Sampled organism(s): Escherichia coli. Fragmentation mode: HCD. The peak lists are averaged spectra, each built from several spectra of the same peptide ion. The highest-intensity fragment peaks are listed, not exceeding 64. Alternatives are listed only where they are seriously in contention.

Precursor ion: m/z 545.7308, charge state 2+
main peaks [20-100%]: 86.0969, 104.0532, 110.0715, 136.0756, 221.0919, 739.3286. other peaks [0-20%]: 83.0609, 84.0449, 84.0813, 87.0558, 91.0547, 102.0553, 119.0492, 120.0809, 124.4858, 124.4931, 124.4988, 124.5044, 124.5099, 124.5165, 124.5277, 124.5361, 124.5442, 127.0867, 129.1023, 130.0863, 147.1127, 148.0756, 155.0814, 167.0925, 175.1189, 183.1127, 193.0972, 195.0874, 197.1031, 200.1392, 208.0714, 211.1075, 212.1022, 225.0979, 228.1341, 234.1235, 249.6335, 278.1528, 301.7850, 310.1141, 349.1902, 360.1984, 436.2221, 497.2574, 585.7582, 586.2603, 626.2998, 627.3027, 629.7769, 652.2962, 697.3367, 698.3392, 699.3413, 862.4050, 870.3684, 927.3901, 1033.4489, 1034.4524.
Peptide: YGMSSESAMK
Confidence: firm
Modifications: none; Chemical formula: C44H71N11O17S2; Order taken from the database: S5-E6
Fragment annotation: [(136.0756, "imm(Y)"), (104.0532, "imm(M)"), (221.0919, "b2"), (739.3286, "y7"), (927.3901, "y9"), (193.0972, "a2"), (652.2962, "y6"), (102.0553, "imm(E)"), (147.1127, "y1"), (436.2221, "y4"), (870.3684, "y8"), (129.1023, "y1-H2O"), (84.0449, "imm(E-H2O)"), (278.1528, "y2"), (130.0863, "y1-NH3"), (349.1902, "y3"), (84.0813, "imm(K-NH3)")]